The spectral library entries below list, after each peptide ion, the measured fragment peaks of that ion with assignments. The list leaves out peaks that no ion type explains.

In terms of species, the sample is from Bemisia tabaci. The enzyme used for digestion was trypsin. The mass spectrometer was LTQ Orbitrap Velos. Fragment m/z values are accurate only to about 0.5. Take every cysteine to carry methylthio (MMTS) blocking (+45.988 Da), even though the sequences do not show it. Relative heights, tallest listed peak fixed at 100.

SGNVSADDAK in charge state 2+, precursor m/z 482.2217
[218.1, 4] [y2]
[259.1, 11] [b3]
[358.4, 32] [b4]
[359.4, 4] [b4 isotope]
[410.6, 10] [y8(2+)]
[445.4, 8] [b5]
[446.2, 3] [b5 isotope]
[448.3, 7] [y4]
[473.0, 39] [precursor-H2O(2+)]
[488.4, 2] [a6]
[519.2, 16] [y5]
[520.2, 3] [y5 isotope]
[606.2, 100] [y6]
[607.2, 21] [y6 isotope]
[705.3, 19] [y7]
[706.4, 7] [y7 isotope]
[746.3, 5] [b8]
[747.3, 2] [b8 isotope]
[819.3, 3] [y8]
Probability: 99%